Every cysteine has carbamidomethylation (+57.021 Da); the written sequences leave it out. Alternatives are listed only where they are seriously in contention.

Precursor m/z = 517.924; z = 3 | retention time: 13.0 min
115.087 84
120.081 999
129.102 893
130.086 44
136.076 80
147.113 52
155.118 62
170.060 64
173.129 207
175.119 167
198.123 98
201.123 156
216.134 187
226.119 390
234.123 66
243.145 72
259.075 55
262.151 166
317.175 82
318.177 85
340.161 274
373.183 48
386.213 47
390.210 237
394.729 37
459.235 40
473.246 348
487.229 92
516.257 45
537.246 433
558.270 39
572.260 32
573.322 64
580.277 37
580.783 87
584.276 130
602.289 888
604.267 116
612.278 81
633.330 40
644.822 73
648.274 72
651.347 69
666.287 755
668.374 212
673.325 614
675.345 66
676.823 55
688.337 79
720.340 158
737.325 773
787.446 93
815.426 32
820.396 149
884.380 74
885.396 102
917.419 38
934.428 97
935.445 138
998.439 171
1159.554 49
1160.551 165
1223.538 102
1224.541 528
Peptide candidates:
1. LSKPQNFAEM(ox)QSR [very strong, 99%]
Chemical formula: C65H106N20O22S
Matched intensity: 66%
Bonds covered: 10 of 12
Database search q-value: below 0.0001
Source protein: PRA1 family protein (SMACR_05955, A0A8S8ZVW3)
Position in protein: 106-118
Taxon: Sordaria macrospora
Order taken from the database: L1-S2, P4-Q5
Peak annotations:
115.087 84 ?
120.081 999 imm(F)
129.102 893 ?
130.086 44 ?
136.076 80 ?
147.113 52 ?
155.118 62 ?
170.060 64 ?
173.129 207 a2
175.119 167 y1
198.123 98 internal-PQ-28
201.123 156 b2
216.134 187 internal-SK
226.119 390 internal-PQ
234.123 66 ?
243.145 72 ?
259.075 55 ?
262.151 166 y2
317.175 82 ?
318.177 85 ?
340.161 274 internal-PQN
373.183 48 y3-17
386.213 47 ?
390.210 237 y3
394.729 37 ?
459.235 40 ?
473.246 348 y4-64
487.229 92 internal-PQNF
516.257 45 ?
537.246 433 y4
558.270 39 internal-PQNFA
572.260 32 ?
573.322 64 ?
580.277 37 y10-64^2
580.783 87 ?
584.276 130 ?
602.289 888 y5-64
604.267 116 ?
612.278 81 y10^2
633.330 40 ?
644.822 73 ?
648.274 72 y5-18
651.347 69 b6-17
666.287 755 y5
668.374 212 b6
673.325 614 y6-64
675.345 66 ?
676.823 55 ?
688.337 79 ?
720.340 158 ?
737.325 773 y6
787.446 93 ?
815.426 32 ?
820.396 149 y7-64
884.380 74 ?
885.396 102 ?
917.419 38 ?
934.428 97 ?
935.445 138 ?
998.439 171 y8
1159.554 49 y10-64
1160.551 165 ?
1223.538 102 y10
1224.541 528 ?

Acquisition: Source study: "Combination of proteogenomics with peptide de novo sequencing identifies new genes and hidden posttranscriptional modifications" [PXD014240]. The sample was prepared from Sordaria macrospora. The proteins were cleaved with trypsin.